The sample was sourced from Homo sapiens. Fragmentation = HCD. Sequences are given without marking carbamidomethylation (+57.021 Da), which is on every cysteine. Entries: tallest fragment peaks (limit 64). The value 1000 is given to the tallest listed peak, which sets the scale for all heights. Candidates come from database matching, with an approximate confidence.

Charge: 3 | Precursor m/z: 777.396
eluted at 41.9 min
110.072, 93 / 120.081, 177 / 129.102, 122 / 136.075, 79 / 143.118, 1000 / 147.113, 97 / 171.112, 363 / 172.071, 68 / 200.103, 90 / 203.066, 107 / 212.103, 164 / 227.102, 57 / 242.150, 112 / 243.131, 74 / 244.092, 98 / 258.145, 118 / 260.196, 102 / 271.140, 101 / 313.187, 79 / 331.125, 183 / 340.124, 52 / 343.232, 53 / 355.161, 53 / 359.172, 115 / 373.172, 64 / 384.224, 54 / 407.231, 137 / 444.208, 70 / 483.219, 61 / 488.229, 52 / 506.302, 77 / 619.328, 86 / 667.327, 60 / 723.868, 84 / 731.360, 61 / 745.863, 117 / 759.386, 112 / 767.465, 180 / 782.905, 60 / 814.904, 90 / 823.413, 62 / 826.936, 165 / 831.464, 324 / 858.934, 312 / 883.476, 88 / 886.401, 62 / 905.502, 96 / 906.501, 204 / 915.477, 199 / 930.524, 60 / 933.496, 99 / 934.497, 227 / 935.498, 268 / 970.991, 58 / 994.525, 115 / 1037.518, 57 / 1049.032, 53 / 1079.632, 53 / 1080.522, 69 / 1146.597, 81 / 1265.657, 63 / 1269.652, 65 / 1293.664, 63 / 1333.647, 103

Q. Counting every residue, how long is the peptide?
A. Its length is 21 residues.

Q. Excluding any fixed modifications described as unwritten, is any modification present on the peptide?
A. The answer is yes: oxidation on M19.

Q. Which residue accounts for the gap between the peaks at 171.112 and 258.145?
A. The two peaks differ by 87.033; this matches serine (S), residue mass 87.032.

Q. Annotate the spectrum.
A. 143.118 -> a2+ | 171.112 -> b2+ | 831.464 -> y7+ | 858.934 -> y15++ | 915.477 -> y16++ | 331.125 -> int SDQ | 767.465 -> y7-CH4SO+ | 826.936 -> y15-CH4SO++ | 407.231 -> y3+ | 129.102 -> y1-H2O+ | 258.145 -> b3+ | 994.525 -> y8+ | 242.150 -> int QL | 759.386 -> y13++ | 203.066 -> int SD | 1333.647 -> y11+ | 260.196 -> y2+ | 271.140 -> int AQA | 244.092 -> int DQ | 147.113 -> y1+ | 110.072 -> H immonium | 814.904 -> y14-NH3++ | 200.103 -> int AQ | 883.476 -> y16-CH4SO++ | 723.868 -> y12++ | 313.187 -> int QLA | 136.075 -> Y immonium | 506.302 -> y4+ | 444.208 -> int LSDQ | 1269.652 -> y11-CH4SO+ | 373.172 -> b4+ | 823.413 -> y14++ | 483.219 -> b5-H2O+ | 667.327 -> y11++ | 930.524 -> y8-CH4SO+ | 970.991 -> y17-NH3++ | 384.224 -> int LAQA | 355.161 -> b4-H2O+ | 343.232 -> y3-CH4SO+ | 340.124 -> int SDH

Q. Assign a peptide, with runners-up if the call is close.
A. GLSDQLAQAISDHYPVEVM[Oxidation]LK
Match probability: 99%

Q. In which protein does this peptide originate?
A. Deoxyribonuclease-1 (DNASE1, P24855), residues 262 to 282.

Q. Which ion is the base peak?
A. The peak at m/z 143.118 belongs to a2+, i.e. the first 2 residues (GL), charge 1+, minus CO.

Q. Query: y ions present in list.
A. y1, y2, y3, y4, y7, y8, y11, y12, y13, y14, y15 and y16.